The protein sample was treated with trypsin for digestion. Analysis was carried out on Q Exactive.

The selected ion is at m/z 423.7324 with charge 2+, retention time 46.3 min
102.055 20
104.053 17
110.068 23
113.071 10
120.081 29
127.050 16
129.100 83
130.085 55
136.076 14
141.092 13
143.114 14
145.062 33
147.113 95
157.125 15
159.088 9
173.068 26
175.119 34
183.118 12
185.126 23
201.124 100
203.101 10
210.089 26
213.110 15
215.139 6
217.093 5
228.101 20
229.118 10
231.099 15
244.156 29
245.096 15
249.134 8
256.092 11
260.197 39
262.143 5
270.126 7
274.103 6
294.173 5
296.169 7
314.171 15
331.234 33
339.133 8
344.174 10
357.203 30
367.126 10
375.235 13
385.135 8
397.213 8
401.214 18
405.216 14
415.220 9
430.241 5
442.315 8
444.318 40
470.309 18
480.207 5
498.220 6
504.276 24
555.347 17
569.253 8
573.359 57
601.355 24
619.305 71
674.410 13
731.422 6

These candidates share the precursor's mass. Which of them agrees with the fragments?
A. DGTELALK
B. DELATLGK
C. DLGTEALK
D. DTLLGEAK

A
b and y ions matched in the spectrum: 8 for A, 2 for B, 5 for C and 2 for D.

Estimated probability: 99%
Marked peaks:
147.113: y(1)
260.197: y(2)
331.234: y(3)
444.318: y(4)
573.359: y(5)
674.410: y(6)
731.422: y(7)
274.103: b(3)
130.085: y(1)-NH3
555.347: y(5)-H2O
256.092: b(3)-H2O
385.135: b(4)-H2O
498.220: b(5)-H2O
569.253: b(6)-H2O
145.062: a(2)
415.220: prec-NH3²⁺
314.171: int ELA
102.055: E immonium